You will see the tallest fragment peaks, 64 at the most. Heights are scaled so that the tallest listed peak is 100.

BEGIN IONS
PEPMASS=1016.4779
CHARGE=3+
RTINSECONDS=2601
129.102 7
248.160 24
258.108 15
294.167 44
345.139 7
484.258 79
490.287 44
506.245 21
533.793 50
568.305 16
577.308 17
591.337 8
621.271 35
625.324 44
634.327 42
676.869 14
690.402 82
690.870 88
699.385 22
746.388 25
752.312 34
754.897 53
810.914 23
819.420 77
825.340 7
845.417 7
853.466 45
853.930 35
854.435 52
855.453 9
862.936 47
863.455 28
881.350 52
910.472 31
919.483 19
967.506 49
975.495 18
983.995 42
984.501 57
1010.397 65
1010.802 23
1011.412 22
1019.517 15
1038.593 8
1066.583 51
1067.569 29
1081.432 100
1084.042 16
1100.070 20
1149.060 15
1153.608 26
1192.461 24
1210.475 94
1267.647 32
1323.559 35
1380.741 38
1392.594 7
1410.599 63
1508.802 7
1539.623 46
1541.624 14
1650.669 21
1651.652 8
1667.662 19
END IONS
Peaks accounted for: 248.160: y2, 506.245: y4, 621.271: y5, 752.312: y6, 881.350: y7, 1010.397: y8, 1081.432: y9, 1210.475: y10, 1323.559: y11, 1410.599: y12, 1539.623: y13, 294.167: b2, 490.287: b4, 591.337: b5, 690.402: b6, 853.466: b7, 967.506: b8, 484.258: b8^2, 1066.583: b9, 533.793: b9^2, 1153.608: b10, 577.308: b10^2, 1267.647: b11, 634.327: b11^2, 1380.741: b12, 690.870: b12^2, 1508.802: b13, 754.897: b13^2, 819.420: b14^2, 862.936: b15^2, 919.483: b16^2, 983.995: b17^2, 1019.517: b18^2, 1084.042: b19^2, 129.102: y1-18, 1192.461: y10-18, 1392.594: y12-18, 1650.669: y14-17, 825.340: y14-18^2, 568.305: b10-18^2, 625.324: b11-18^2, 746.388: b13-17^2, 810.914: b14-17^2, 853.930: b15-18^2, 910.472: b16-18^2, 975.495: b17-17^2, 1010.802: p-17^3, 258.108: internal-QE, 345.139: internal-QES, 854.435: b15-18^2 M+1, 984.501: b17^2 M+1
Best hit: RHPVTVYNVSNLQESLEAEEMDEETK - confident
Chemical formula: C128H203N35O49S
Monoisotopic mass: 3046.4190 Da
Precursor error: -2.3 ppm
Explained intensity: 90%
Bonds covered: 21 of 25
Protein's organism: Homo sapiens
Observed mass: 3046.412 Da
Order not shown by the fragments: R1-H2, P3-V4, T25-K26

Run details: The material is from Homo sapiens. The peptides come from proteins digested with trypsin. The technique used to fragment the peptides was HCD.